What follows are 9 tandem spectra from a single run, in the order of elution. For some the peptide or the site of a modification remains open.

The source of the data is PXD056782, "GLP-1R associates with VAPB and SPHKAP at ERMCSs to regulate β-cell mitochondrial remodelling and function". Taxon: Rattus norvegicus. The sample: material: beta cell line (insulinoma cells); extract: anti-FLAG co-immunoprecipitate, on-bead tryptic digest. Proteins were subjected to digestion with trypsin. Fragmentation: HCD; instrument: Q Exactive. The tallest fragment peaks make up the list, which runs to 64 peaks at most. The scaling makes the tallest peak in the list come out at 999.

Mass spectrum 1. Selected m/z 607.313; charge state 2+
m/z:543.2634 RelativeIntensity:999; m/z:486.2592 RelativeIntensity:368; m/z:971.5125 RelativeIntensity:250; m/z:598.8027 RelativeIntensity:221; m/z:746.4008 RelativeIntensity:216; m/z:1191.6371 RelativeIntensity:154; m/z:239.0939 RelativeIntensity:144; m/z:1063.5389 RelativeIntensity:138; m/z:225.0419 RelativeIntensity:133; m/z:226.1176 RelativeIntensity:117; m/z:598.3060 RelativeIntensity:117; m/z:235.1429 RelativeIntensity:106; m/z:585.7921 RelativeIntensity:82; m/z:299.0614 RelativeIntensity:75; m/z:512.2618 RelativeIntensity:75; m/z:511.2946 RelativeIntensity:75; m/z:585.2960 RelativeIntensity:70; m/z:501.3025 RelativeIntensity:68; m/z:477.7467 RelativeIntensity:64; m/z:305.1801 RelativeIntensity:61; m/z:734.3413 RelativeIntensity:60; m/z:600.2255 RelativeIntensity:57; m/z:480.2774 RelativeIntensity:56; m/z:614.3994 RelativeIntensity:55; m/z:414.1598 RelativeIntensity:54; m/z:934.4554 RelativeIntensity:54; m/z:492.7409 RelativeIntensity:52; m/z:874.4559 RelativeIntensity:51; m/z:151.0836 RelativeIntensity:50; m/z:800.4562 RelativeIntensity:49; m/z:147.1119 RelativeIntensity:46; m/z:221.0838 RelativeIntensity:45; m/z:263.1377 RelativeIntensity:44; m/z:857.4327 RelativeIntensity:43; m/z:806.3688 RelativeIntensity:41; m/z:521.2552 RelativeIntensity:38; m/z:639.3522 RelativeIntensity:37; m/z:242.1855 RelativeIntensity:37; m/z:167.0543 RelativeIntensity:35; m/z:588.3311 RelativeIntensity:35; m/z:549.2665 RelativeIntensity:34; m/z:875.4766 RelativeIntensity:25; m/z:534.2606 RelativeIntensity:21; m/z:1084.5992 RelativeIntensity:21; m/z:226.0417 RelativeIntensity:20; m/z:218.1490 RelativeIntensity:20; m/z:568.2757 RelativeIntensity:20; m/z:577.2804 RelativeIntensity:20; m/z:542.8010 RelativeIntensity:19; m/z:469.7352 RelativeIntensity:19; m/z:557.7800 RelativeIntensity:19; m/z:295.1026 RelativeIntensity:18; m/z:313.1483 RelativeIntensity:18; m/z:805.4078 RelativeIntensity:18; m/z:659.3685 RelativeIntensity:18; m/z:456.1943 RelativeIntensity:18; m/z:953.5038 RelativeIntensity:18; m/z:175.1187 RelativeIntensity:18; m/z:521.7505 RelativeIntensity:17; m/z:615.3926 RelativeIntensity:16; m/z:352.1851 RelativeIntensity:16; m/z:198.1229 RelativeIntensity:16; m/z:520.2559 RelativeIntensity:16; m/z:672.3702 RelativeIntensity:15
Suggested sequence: VYEGERPLTK and a sodium ion in place of a proton (+21.982 Da), position not fixed by the fragments
P(correct): 30%
Other possibilities: none
Annotation:
  147.1119 y1
  614.3994 y5
  800.4562 y7
  557.7800 y9^2
  263.1377 b2
  414.1598 b3
  600.2255 b5
  534.2606 b9^2
  934.4554 y8-NH3
  549.2665 y9-NH3^2
  235.1429 a2
  598.3060 prec-H2O^2
  598.8027 prec-NH3^2

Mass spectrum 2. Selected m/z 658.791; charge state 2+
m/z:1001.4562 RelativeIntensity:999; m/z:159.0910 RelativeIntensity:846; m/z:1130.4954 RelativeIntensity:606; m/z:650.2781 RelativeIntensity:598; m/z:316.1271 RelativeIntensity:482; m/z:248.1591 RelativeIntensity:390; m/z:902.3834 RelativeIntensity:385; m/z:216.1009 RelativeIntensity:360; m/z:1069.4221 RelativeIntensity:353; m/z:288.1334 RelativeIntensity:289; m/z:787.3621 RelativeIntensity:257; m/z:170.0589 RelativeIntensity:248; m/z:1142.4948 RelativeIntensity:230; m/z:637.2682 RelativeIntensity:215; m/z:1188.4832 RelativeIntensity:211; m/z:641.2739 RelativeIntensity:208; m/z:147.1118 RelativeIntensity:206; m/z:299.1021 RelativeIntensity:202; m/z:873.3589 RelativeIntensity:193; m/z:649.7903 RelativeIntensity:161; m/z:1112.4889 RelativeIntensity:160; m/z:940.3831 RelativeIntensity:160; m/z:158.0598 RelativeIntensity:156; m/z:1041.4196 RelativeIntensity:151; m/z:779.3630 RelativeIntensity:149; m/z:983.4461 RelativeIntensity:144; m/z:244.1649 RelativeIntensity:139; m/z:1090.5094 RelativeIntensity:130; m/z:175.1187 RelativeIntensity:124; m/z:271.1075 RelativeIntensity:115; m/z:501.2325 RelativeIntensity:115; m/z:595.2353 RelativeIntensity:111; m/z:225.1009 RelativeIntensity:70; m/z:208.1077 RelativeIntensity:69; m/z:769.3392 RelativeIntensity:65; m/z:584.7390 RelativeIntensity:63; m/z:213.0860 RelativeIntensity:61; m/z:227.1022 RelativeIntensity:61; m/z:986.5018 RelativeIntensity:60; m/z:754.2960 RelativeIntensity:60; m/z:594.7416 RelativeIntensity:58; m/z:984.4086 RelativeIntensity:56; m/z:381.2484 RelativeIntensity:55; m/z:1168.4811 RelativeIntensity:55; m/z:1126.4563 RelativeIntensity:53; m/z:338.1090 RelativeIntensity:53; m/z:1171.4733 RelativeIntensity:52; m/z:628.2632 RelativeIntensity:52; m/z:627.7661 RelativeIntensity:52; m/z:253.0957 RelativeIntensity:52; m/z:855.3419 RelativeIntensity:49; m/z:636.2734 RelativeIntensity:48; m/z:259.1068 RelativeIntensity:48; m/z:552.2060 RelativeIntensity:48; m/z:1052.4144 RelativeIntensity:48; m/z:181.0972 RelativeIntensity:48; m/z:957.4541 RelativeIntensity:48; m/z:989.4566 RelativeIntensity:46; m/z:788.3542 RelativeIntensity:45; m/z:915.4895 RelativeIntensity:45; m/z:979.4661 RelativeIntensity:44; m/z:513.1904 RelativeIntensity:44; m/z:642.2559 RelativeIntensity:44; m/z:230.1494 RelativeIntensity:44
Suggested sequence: WEVDEMKETK, carrying a sodium ion in place of a proton (+21.982 Da) at an undetermined site
P(correct): 90%
Other possibilities: none
From protein: Calnexin (Canx, P35565)
Annotation:
  147.1118 y1
  248.1591 y2
  787.3621 y6
  902.3834 y7
  1001.4562 y8
  501.2325 y8^2
  1130.4954 y9
  316.1271 b2
  1069.4221 b8
  230.1494 y2-H2O
  769.3392 y6-H2O
  983.4461 y8-H2O
  1112.4889 y9-H2O
  288.1334 a2
  649.7903 prec-H2O^2
  650.2781 prec-NH3^2
  159.0910 immonium W

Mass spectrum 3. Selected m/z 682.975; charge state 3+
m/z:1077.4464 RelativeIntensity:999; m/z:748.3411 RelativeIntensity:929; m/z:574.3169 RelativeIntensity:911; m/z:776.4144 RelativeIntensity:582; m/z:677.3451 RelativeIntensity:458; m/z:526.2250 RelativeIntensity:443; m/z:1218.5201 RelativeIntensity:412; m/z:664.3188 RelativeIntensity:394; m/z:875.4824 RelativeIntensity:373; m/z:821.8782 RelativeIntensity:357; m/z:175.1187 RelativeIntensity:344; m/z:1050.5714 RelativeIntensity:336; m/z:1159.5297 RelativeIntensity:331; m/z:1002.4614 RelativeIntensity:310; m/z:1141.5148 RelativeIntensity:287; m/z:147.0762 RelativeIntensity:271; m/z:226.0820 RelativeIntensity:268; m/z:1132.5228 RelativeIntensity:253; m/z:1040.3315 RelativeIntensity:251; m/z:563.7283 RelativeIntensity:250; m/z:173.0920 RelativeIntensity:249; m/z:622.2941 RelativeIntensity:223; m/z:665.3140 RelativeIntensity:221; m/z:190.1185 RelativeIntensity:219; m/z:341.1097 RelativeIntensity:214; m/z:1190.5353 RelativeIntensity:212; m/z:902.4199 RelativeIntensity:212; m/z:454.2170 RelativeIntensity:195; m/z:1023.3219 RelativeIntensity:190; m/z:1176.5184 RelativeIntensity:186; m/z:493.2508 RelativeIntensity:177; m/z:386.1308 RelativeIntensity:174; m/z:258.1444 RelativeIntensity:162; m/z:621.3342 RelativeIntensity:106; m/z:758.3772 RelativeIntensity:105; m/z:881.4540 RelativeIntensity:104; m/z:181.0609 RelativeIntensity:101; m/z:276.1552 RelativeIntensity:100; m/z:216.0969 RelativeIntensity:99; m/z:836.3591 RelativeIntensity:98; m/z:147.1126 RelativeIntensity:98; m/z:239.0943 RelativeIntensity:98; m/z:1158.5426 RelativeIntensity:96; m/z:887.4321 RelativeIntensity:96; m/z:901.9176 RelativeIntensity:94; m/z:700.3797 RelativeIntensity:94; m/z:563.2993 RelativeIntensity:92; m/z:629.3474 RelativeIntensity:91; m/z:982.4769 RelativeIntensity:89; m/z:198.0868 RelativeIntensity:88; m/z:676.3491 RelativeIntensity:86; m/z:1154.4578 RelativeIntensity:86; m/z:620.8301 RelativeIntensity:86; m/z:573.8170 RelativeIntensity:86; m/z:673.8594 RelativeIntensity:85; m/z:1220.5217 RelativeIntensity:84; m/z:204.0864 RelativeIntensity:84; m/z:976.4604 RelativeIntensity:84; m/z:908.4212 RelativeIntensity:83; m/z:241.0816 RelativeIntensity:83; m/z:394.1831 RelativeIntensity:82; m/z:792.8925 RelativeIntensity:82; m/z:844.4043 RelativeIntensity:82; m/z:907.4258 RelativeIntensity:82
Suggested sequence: ENDCSEQHDLVVNTSVEK at M+1
P(correct): 99%
Other possibilities: none
Modified residues: none
Molecular formula: C82H132N24O35S
Theoretical neutral mass: 2044.9008 Da
Share of listed intensity explained: 24%
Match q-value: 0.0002
From protein: Senataxin (Setx, A0A8I5ZYQ6)
Residues whose order the peaks leave open: E1-N2, S5-Q7, H8-L10, T14-V16
Annotation:
  147.1126 y1
  276.1552 y2
  563.2993 y5
  677.3451 y6
  776.4144 y7
  875.4824 y8
  620.8301 y11^2
  792.8925 y14^2
  844.4043 y15^2
  901.9176 y16^2
  258.1444 y2-H2O
  676.3491 y12-NH3^2
  226.0820 b2-H2O
  341.1097 b3-H2O
  1040.3315 b9-H2O
  216.0969 a2
  621.3342 y11^2 iso1
  902.4199 y16^2 iso1

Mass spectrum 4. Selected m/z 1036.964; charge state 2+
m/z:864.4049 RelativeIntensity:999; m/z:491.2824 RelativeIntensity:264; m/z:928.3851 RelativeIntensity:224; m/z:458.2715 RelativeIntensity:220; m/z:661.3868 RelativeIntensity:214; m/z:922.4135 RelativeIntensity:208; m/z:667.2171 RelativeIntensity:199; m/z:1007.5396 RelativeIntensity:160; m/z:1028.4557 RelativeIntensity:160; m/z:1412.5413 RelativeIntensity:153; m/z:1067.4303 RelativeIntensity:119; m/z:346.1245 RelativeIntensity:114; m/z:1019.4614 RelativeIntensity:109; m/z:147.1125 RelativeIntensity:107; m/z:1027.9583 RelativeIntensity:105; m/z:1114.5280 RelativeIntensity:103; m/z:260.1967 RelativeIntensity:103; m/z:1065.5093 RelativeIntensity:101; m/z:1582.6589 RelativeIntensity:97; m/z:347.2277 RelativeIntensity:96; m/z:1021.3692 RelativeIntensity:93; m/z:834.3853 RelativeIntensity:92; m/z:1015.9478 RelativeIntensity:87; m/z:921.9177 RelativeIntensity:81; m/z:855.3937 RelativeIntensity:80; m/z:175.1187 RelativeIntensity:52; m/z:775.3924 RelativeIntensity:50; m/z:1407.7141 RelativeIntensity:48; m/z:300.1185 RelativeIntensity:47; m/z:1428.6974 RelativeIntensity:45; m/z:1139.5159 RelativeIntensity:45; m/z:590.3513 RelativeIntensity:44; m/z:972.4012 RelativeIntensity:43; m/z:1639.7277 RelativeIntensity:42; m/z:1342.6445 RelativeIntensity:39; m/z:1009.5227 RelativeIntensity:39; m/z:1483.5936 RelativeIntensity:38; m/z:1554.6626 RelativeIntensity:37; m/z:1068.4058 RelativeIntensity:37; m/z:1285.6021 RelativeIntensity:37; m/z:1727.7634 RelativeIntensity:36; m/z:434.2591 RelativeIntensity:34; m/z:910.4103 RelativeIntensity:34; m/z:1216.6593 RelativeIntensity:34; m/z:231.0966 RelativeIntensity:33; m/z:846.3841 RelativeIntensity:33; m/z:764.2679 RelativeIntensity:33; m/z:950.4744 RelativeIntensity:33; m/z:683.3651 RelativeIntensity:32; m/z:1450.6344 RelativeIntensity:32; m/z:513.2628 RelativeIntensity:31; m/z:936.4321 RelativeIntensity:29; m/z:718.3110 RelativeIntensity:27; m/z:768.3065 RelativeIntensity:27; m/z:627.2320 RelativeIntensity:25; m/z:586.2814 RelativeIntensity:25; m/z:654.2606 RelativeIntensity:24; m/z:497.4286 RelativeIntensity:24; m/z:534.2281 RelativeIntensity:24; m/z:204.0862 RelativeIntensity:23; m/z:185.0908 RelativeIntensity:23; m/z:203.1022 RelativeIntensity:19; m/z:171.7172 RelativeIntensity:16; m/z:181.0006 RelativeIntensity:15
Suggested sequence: TEDPSDSGGLGSTADAVGSSLK plus a sodium ion in place of a proton (+21.982 Da), site not determined
P(correct): 90%
Other possibilities: none
From protein: Golgin A3 (Golga3, D3ZLD5)
Annotation:
  147.1125 y1
  260.1967 y2
  347.2277 y3
  434.2591 y4
  491.2824 y5
  590.3513 y6
  661.3868 y7
  1114.5280 y12
  1428.6974 y16
  864.4049 y19^2
  921.9177 y20^2
  231.0966 b2
  346.1245 b3
  1412.5413 b15
  1483.5936 b16
  1582.6589 b17
  855.3937 y19-H2O^2
  627.2320 b6-H2O
  203.1022 a2
  1027.9583 prec-H2O^2
  1028.4557 prec-NH3^2
  185.0908 internal-PS
  300.1185 internal-DPS

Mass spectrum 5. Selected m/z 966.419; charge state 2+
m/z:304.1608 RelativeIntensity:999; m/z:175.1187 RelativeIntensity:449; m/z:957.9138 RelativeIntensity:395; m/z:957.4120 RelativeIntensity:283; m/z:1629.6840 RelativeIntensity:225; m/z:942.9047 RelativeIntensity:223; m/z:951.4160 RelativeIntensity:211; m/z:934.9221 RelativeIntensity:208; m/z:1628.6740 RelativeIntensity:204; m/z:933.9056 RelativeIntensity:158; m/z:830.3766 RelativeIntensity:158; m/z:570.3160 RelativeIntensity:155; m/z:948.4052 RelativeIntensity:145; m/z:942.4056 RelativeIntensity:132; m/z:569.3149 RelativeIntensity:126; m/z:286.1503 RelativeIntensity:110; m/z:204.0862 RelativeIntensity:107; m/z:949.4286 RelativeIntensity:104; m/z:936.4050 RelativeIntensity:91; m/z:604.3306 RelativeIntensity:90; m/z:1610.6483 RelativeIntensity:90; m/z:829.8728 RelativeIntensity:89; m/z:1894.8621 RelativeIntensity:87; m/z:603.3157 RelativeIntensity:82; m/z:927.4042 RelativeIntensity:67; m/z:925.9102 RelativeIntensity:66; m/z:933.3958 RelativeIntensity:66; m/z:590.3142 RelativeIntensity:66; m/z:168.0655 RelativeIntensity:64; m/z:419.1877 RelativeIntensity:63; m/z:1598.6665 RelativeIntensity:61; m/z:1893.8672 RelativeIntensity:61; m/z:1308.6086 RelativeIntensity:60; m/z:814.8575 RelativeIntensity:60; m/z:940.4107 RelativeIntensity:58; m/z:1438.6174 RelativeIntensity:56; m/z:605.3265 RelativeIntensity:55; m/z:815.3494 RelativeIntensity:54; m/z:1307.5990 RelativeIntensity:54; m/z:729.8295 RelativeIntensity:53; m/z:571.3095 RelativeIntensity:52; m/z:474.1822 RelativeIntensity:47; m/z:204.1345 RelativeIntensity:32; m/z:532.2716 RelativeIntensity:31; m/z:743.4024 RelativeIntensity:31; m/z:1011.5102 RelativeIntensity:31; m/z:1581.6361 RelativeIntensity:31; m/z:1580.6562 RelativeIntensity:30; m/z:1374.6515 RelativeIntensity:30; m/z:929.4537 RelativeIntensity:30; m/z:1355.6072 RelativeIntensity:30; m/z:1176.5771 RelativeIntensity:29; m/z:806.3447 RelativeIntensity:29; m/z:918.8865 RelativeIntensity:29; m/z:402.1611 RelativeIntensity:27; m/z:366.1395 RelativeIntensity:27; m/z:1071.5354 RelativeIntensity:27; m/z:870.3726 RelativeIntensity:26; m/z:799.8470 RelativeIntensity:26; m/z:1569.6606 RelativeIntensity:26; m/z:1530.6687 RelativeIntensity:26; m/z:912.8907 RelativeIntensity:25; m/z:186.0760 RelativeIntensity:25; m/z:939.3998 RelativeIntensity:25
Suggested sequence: none found

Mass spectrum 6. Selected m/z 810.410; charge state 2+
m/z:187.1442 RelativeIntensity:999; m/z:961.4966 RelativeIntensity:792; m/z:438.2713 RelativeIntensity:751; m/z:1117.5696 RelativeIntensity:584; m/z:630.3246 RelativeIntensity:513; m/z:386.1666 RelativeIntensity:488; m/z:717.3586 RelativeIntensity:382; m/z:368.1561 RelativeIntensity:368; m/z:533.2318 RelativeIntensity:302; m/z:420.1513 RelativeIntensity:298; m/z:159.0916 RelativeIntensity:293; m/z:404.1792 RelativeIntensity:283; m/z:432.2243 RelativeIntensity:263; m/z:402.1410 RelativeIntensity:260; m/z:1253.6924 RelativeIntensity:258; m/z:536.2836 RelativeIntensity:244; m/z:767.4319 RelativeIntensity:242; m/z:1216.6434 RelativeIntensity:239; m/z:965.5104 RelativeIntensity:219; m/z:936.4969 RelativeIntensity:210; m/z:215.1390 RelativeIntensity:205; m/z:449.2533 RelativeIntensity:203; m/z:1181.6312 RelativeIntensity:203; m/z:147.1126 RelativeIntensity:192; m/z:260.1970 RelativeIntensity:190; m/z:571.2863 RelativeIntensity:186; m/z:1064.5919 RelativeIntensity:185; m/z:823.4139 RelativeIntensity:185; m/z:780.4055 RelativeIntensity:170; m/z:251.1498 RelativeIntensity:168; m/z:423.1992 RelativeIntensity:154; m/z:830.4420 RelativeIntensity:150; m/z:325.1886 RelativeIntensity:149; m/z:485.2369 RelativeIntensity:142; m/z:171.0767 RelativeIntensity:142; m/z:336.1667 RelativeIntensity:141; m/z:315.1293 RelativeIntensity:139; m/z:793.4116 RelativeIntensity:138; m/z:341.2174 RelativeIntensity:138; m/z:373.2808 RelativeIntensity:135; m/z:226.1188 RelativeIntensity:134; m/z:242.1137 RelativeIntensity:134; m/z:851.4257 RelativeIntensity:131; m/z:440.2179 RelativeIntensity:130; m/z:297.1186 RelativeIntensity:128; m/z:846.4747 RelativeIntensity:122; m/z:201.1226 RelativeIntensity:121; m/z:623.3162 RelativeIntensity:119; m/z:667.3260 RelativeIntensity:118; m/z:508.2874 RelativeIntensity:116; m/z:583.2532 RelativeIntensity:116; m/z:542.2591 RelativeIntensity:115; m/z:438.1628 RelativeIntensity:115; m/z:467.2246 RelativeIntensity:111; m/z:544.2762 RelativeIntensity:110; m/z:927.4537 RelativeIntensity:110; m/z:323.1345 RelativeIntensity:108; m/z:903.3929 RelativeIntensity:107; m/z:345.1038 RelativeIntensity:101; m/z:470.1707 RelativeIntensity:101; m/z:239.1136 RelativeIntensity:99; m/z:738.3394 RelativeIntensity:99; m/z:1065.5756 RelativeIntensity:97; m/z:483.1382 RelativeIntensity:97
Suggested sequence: SGSTAVGVMISPTHIY
P(correct): 90%
Other possibilities: none
Modified residues: none
Molecular formula: C71H114N18O23S
Theoretical neutral mass: 1618.8025 Da
Share of listed intensity explained: 27%
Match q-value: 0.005
From protein: Protein phosphatase 1B (Ppm1b, P35815)
Residues whose order the peaks leave open: S1-A5, G7-M9, P12-T13, H14-Y16
Annotation:
  432.2243 y3
  630.3246 y5
  717.3586 y6
  830.4420 y7
  1117.5696 y10
  1216.6434 y11
  404.1792 b5
  315.1293 b4-H2O
  386.1666 b5-H2O
  485.2369 b6-H2O
  542.2591 b7-H2O
  336.1667 internal-PTH
  423.1992 internal-SPTH
  449.2533 internal-PTHI

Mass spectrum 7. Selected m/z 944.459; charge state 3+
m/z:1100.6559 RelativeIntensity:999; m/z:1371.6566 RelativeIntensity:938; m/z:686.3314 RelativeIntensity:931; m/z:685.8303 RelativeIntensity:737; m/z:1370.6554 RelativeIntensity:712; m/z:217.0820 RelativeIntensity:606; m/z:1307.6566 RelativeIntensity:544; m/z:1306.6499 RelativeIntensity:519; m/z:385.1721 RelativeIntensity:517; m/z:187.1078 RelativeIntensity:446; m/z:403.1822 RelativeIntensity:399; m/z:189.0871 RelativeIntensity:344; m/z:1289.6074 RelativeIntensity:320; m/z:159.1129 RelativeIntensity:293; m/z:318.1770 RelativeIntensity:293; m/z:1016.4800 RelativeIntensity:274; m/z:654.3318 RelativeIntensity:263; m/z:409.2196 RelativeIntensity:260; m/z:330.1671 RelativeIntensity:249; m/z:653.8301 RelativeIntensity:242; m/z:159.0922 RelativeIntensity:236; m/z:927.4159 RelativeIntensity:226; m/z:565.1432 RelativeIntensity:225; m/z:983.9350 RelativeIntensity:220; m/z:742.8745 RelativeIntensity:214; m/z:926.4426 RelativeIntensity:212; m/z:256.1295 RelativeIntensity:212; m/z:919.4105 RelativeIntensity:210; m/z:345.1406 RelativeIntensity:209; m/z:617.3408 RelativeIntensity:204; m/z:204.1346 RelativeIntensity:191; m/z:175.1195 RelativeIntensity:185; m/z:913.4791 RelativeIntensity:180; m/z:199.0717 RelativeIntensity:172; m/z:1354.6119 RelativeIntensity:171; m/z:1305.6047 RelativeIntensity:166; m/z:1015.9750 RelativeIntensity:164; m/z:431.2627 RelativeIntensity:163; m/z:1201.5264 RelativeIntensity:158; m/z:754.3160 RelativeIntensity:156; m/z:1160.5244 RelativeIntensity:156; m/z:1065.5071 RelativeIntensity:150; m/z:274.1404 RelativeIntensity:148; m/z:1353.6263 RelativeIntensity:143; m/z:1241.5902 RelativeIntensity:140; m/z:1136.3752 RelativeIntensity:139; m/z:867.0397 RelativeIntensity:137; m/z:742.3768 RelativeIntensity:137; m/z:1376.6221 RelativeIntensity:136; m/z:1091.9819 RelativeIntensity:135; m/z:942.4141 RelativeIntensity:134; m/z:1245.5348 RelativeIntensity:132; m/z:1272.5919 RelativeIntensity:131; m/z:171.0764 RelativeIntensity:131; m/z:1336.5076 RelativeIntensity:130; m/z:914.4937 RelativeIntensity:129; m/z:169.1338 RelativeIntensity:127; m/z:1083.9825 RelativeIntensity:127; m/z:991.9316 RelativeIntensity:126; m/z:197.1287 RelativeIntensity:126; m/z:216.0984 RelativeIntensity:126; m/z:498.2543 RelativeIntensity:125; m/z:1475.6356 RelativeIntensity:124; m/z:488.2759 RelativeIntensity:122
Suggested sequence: STVDGLQVTQLNVDHTAENEDELFR at M+1
P(correct): 70%
Other possibilities: none
Annotation:
  175.1195 y1
  1475.6356 y12
  1015.9750 y17^2
  1065.5071 y18^2
  189.0871 b2
  403.1822 b4
  171.0764 b2-H2O
  385.1721 b4-H2O
  1016.4800 y17^2 iso1

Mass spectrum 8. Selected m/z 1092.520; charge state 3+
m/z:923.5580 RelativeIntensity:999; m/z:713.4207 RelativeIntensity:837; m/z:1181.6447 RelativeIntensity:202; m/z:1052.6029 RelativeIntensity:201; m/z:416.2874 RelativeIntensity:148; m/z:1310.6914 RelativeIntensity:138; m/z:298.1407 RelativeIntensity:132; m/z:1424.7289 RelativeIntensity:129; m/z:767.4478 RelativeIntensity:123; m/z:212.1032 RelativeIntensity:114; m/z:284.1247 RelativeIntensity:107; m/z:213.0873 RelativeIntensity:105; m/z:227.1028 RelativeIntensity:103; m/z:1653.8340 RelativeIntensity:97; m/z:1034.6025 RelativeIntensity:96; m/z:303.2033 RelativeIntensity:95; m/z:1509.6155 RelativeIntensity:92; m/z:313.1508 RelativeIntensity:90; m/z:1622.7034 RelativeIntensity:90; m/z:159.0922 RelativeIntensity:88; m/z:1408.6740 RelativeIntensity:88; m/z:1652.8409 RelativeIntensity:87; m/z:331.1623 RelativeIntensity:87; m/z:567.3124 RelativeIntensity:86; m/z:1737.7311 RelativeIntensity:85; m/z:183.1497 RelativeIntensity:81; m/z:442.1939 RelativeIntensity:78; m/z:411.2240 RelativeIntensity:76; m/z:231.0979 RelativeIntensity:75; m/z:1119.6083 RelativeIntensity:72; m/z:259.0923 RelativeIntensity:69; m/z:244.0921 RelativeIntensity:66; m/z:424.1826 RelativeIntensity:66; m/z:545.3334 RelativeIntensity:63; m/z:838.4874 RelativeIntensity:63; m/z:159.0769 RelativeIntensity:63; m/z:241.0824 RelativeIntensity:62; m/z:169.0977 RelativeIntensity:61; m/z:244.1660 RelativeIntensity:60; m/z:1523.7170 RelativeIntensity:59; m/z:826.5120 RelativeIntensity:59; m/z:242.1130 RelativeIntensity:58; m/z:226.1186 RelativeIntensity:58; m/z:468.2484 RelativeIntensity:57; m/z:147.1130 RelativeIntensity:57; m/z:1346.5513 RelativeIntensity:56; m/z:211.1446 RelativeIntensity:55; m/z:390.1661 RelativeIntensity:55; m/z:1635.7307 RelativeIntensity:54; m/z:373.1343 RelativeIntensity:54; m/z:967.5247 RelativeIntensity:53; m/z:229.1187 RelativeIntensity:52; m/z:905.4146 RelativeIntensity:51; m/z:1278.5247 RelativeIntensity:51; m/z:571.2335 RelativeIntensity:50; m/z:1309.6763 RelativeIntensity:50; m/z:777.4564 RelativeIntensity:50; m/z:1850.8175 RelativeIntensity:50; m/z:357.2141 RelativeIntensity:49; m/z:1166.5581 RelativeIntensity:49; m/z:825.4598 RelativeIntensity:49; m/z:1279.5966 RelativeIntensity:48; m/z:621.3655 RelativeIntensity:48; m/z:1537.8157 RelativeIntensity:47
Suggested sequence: ASATEEEDFTQHYIDLNEEEPLPAELGVK at M+1
P(correct): 99%
Other possibilities: none
Modified residues: none
Molecular formula: C143H216N34O54
Theoretical neutral mass: 3273.5201 Da
Share of listed intensity explained: 78%
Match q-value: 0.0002
From protein: Senataxin (Setx, A0A8I5ZYQ6)
Residues whose order the peaks leave open: A1-S2, A3-T4, E5-H12, P23-A24, G27-V28
Annotation:
  147.1130 y1
  303.2033 y3
  416.2874 y4
  545.3334 y5
  713.4207 y7
  357.2141 y7^2
  826.5120 y8
  923.5580 y9
  1052.6029 y10
  1181.6447 y11
  1310.6914 y12
  1424.7289 y13
  1537.8157 y14
  1652.8409 y15
  159.0769 b2
  331.1623 b4
  1346.5513 b12
  1509.6155 b13
  1622.7034 b14
  1737.7311 b15
  1850.8175 b16
  212.1032 b3-H2O
  313.1508 b4-H2O
  442.1939 b5-H2O
  571.2335 b6-H2O
  169.0977 internal-PA
  183.1497 internal-PL-CO
  211.1446 internal-PL
  213.0873 internal-TE-H2O
  227.1028 internal-EP
  229.1187 internal-ID
  231.0979 internal-TE
  241.0824 internal-EE-H2O
  244.0921 internal-NE
  259.0923 internal-EE
  298.1407 internal-PAE
  373.1343 internal-NEE
  411.2240 internal-LPAE
  468.2484 internal-PAELG
  567.3124 internal-PAELGV
  621.3655 internal-PLPAEL
  1653.8340 y15 iso1

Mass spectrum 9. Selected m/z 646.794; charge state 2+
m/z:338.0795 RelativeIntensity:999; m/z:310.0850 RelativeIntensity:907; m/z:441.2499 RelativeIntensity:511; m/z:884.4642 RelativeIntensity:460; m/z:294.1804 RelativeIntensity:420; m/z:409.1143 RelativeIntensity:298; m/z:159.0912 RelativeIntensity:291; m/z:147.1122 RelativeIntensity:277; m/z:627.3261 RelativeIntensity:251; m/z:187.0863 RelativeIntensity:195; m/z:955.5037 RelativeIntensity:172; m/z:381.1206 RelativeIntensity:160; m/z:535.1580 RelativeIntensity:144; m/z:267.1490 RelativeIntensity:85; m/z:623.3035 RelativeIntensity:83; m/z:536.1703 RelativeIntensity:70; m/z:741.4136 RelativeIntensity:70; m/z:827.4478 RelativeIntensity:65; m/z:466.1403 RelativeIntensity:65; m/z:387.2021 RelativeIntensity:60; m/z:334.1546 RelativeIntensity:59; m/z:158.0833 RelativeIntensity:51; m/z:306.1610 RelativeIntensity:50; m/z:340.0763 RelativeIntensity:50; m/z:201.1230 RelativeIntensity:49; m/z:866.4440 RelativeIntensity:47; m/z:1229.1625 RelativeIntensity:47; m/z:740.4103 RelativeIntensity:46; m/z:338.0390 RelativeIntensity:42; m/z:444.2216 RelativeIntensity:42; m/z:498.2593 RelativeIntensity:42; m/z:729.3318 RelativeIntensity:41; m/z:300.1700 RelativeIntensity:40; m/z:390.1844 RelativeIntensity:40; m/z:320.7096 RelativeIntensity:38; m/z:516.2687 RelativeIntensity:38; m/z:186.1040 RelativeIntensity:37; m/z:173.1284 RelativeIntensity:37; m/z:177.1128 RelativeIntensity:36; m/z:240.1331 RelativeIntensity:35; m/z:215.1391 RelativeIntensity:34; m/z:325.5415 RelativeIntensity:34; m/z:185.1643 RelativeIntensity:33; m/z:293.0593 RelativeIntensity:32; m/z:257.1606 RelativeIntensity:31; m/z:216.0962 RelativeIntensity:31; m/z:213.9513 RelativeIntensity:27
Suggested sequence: C[Trioxidation]WAGSLWFFK
P(correct): 85%
Other possibilities: none
Modified residues: trioxidation on C1
Molecular formula: C63H81N13O15S
Theoretical neutral mass: 1291.5696 Da
Share of listed intensity explained: 82%
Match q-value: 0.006
From protein: Methylosome protein WDR77 (Wdr77, Q4QR85)
Residues whose order the peaks leave open: C1-W2
Annotation:
  147.1122 y1
  294.1804 y2
  441.2499 y3
  627.3261 y4
  740.4103 y5
  827.4478 y6
  884.4642 y7
  955.5037 y8
  338.0795 b2
  409.1143 b3
  466.1403 b4
  866.4440 y7-H2O
  535.1580 b5-H2O
  310.0850 a2
  381.1206 a3
  173.1284 internal-SL-CO
  201.1230 internal-SL
  216.0962 internal-AGS
  300.1700 internal-LW
  306.1610 internal-WF-CO
  334.1546 internal-WF
  387.2021 internal-SLW
  444.2216 internal-GSLW
  159.0912 immonium W